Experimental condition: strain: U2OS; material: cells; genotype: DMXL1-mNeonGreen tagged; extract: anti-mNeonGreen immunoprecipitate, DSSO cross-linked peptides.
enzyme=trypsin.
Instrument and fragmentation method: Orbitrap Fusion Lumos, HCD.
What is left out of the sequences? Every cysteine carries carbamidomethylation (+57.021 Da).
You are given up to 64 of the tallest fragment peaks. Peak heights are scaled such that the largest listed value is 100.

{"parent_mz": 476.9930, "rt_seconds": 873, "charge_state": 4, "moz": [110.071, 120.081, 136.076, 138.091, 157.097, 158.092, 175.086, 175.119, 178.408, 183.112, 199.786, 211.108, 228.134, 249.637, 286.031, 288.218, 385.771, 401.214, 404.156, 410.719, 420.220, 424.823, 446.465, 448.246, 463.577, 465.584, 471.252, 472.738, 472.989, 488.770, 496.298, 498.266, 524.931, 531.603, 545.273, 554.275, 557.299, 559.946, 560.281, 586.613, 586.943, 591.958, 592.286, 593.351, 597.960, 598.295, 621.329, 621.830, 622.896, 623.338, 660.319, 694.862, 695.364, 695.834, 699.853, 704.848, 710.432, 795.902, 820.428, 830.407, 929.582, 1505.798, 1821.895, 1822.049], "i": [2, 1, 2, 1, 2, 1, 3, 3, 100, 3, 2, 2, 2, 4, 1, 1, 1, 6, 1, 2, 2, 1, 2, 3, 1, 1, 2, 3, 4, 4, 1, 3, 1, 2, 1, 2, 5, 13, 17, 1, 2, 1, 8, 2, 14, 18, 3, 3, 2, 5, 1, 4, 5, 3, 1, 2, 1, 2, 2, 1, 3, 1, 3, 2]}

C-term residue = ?
R = arginine.

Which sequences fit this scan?
- LNSW[+15.9949]FQHRPPGAPPER 0.90

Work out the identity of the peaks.
110.071,immonium H
120.081,immonium F
158.092,y1-NH3
175.119,y1
211.108,b2-NH3
228.134,b2
249.637,y4++
401.214,y3
404.156,internal-NSW[+15.9949]
410.719,y8++
463.577,y12+++
472.738,p-NH3++++
472.989,p-NH3++++ isotope
488.770,y9++
498.266,y4
557.299,y10++
559.946,y14+++
560.281,y14+++ isotope
597.960,y15+++
598.295,y15+++ isotope
621.329,y11++
621.830,y11++ isotope
660.319,b11-NH3++
694.862,y12++
695.364,y12++ isotope
695.834,b12-NH3++
795.902,y13++
820.428,y8
830.407,y14-H2O++

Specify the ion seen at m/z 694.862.
The peak at m/z 694.862 is y12++: the last 12 residues (FQHRPPGAPPER), charge 2+.

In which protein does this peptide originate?
Mannosyl-oligosaccharide glucosidase (MOGS, Q13724), residues 281 to 296.

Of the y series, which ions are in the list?
y1, y3, y4, y8, y9, y10, y11, y12, y13, y14 and y15.